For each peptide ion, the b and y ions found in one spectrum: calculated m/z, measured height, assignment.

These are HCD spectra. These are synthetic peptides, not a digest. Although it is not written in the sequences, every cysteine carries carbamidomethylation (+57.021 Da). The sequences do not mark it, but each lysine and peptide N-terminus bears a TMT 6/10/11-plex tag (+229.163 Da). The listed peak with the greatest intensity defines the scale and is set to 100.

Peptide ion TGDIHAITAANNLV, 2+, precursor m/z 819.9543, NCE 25
345.213;1 y3 | 459.256;2 y4 | 469.269;6 b7^2 | 503.266;10 b3 | 519.793;7 b8^2 | 530.293;2 y5 | 555.311;10 b9^2 | 590.830;18 b10^2 | 601.330;2 y6 | 616.350;3 b4 |
647.851;29 b11^2 | 702.378;5 y7 | 704.873;87 b12^2 | 753.409;13 b5 | 761.415;100 b13^2 | 815.462;2 y8 | 824.446;11 b6 | 886.499;1 y9 | 937.530;20 b7 | 1023.558;1 y10 |
1038.578;6 b8 | 1109.615;6 b9 | 1136.642;2 y11 | 1180.652;6 b10 | 1294.695;2 b11

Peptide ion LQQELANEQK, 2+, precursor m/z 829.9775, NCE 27
343.254;100 b1 | 376.276;57 y1 | 471.313;56 b2 | 504.334;65 y2 | 599.371;31 b3 | 633.377;20 y3 | 728.414;64 b4 | 747.420;48 y4 | 818.457;74 y5 | 841.498;53 b5 |
912.535;38 b6 | 931.541;52 y6 | 1026.578;21 b7 | 1060.584;26 y7 | 1155.621;32 b8 | 1188.642;29 y8 | 1283.679;18 b9 | 1316.701;39 y9

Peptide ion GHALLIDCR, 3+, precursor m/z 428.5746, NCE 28
175.119;5 y1 | 212.629;48 b2^2 | 248.147;73 b3^2 | 282.134;2 y4^2 | 287.192;6 b1 | 304.690;57 b4^2 | 335.150;100 y2 | 338.676;2 y5^2 | 361.232;17 b5^2 | 417.774;1 b6^2 |
424.251;76 b2 | 450.177;37 y3 | 475.287;5 b7^2 | 495.288;92 b3 | 563.261;61 y4 | 608.372;36 b4 | 676.345;69 y5 | 721.456;8 b5 | 789.429;14 y6 | 860.466;3 y7

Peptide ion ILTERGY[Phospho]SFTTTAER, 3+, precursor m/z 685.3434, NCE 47
175.119;100 y1 | 304.162;9 y2 | 343.254;45 b1 | 375.199;13 y3 | 421.768;7 b5^2 | 450.279;2 b6^2 | 456.338;31 b2 | 476.246;14 y4 | 557.386;16 b3 | 571.794;4 b7^2 |
577.294;15 y5 | 615.310;8 b8^2 | 678.342;16 y6 | 686.429;11 b4 | 688.844;6 b9^2 | 912.442;8 y8 | 1212.493;2 y10

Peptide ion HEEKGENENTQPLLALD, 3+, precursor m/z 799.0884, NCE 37
247.129;10 y2 | 313.161;1 b3^2 | 318.166;1 y3 | 367.229;5 b1 | 491.790;4 b4^2 | 496.272;4 b2 | 520.300;2 b5^2 | 584.822;12 b6^2 | 641.387;2 y6 | 641.843;10 b7^2 |
706.365;20 b8^2 | 763.386;30 b9^2 | 813.910;30 b10^2 | 877.939;100 b11^2 | 926.466;6 b12^2 | 983.008;13 b13^2 | 1039.550;2 b14^2 | 1282.679;1 b7

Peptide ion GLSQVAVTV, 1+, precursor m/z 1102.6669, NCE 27
287.192;2 b1 | 400.276;10 b2 | 487.308;9 b3 | 615.366;31 b4 | 714.435;59 b5 | 785.472;71 b6 | 884.540;100 b7 | 985.588;36 b8

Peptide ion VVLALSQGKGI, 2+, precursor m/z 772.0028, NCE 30
329.239;100 b1 | 366.234;2 y5^2 | 428.307;87 b2 | 541.391;84 b3 | 546.381;10 y3 | 603.403;44 y4 | 607.887;3 y10^2 | 612.428;76 b4 | 677.945;82 b9^2 | 706.456;33 b10^2 |
725.512;55 b5 | 731.461;23 y5 | 812.544;23 b6 | 818.493;73 y6 | 931.577;39 y7 | 940.603;8 b7 | 997.624;4 b8 | 1002.615;43 y8 | 1115.699;33 y9 | 1214.767;35 y10

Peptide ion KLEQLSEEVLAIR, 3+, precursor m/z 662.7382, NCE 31
175.119;54 y1 | 294.218;10 b1^2 | 350.760;10 b2^2 | 359.240;11 y3 | 415.281;90 b3^2 | 472.324;11 y4 | 479.310;71 b4^2 | 535.852;87 b5^2 | 571.393;26 y5 | 579.368;38 b6^2 |
643.890;49 b7^2 | 700.435;22 y6 | 708.411;100 b8^2 | 757.945;78 b9^2 | 814.487;65 b10^2 | 829.478;14 y7 | 850.006;54 b11^2 | 906.548;26 b12^2 | 1029.594;20 y9 | 1157.652;17 y10

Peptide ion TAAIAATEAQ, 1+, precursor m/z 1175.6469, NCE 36
147.076;2 y1 | 218.114;2 y2 | 331.218;19 b1 | 402.255;40 b2 | 473.292;100 b3 | 586.376;60 b4 | 657.413;49 b5 | 728.450;24 b6 | 829.498;10 b7 | 845.436;1 y9 |
958.541;8 b8 | 1029.578;2 b9

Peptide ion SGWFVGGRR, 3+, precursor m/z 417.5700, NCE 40
175.119;100 y1 | 223.135;5 y4^2 | 272.669;9 y5^2 | 317.202;26 b1 | 331.220;1 y2 | 374.224;90 b2 | 439.243;3 y7^2 | 445.263;30 y4 | 467.754;4 y8^2 | 544.331;13 y5 |
560.303;84 b3 | 691.400;6 y6 | 707.371;17 b4 | 806.440;1 b5

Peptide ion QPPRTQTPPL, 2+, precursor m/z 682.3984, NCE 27
229.155;4 y2 | 326.207;48 y3 | 358.229;100 b1 | 405.245;1 b5^2 | 427.255;3 y4 | 455.282;2 b2 | 469.274;4 b6^2 | 503.788;4 y9^2 | 519.798;18 b7^2 | 568.325;5 b8^2 |
616.851;4 b9^2 | 708.435;2 b4 | 909.515;2 y8 | 1006.568;50 y9 | 1038.589;11 b7 | 1135.642;1 b8

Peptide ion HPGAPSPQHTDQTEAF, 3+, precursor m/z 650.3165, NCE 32
166.086;100 y1 | 237.123;57 y2 | 501.272;8 b8^2 | 569.801;9 b9^2 | 620.325;8 b10^2 | 677.839;28 b11^2 | 741.868;34 b12^2 | 792.392;17 b13^2 | 856.913;61 b14^2 | 892.432;35 b15^2 |
1001.537;7 b8

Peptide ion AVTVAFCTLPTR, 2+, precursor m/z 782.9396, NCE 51
175.119;51 y1 | 276.167;4 y2 | 301.207;100 b1 | 373.219;18 y3 | 400.276;55 b2 | 486.303;7 y4 | 501.323;79 b3 | 587.351;3 y5 | 600.392;52 b4 | 671.429;45 b5 |
747.382;2 y6 | 818.497;4 b6